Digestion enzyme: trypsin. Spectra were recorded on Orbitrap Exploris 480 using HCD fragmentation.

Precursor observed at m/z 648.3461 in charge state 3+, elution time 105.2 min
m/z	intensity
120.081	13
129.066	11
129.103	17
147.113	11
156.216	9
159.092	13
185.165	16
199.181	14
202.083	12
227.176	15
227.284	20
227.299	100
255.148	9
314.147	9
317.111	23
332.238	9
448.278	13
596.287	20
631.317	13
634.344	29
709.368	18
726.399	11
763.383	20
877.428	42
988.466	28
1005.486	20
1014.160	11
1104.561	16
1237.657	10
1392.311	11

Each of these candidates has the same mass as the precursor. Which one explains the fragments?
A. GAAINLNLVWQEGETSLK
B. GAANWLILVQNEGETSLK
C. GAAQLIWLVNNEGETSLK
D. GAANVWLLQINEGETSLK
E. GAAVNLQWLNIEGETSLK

It's B: GAANWLILVQNEGETSLK.

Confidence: 0.99
Marked peaks: 129.066: b2, 129.103: y1-H2O, 147.113: y1, 159.092: imm W, 199.181: int. LI-CO, 227.176: int. LI, 314.147: b4, 448.278: y4, 596.287: b6-NH3, 634.344: y6, 709.368: b7-NH3, 726.399: b7, 763.383: y7, 877.428: y8, 988.466: y9-NH3, 1005.486: y9, 1104.561: y10